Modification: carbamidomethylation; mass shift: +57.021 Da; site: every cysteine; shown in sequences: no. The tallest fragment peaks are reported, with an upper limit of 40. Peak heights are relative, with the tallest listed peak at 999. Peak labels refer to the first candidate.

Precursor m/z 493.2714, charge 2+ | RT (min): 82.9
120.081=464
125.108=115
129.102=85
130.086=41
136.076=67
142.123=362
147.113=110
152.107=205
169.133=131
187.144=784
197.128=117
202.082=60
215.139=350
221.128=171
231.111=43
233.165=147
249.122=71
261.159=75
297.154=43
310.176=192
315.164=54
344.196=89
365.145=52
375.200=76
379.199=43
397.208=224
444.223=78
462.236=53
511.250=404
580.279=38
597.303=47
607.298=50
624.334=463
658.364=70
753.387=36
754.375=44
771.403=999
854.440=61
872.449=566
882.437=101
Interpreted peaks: 120.081 immonium F | 129.102 y1-H2O | 130.086 y1-NH3 | 136.076 immonium Y | 147.113 y1 | 187.144 a2 | 197.128 b2-H2O | 202.082 int(NS) | 215.139 b2 | 221.128 int(TF-CO) | 231.111 int(TF-H2O) | 233.165 int(FL-CO) | 249.122 int(TF) | 261.159 int(FL) | 297.154 int(LNS-H2O) | 310.176 y2 | 315.164 int(LNS) | 344.196 b3-H2O | 365.145 int(NSY) | 375.200 int(FLN) | 379.199 y3-H2O | 397.208 y3 | 462.236 int(FLNS) | 511.250 y4 | 624.334 y5 | 753.387 y6-H2O | 754.375 y6-NH3 | 771.403 y6 | 854.440 y7-H2O | 872.449 y7
Putative peptide: LTFLNSYK
Confidence: 99%
Modifications: none
Monoisotopic mass: 984.5280 Da
Error: +0.2 ppm
Backbone bonds with an ion: 7 of 7
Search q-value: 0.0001
From protein: V-type proton ATPase 116 kDa subunit a 4 (Atp6v0a4, Q920R6)
Taxon: Mus musculus
Residues whose order the peaks leave open: none

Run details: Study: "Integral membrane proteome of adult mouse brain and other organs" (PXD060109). Organism(s): Mus musculus. Sample conditions: genotype: wild type; material: kidney; extract: integral membrane fraction (carbonate-extracted); time: adult. The protease used was trypsin.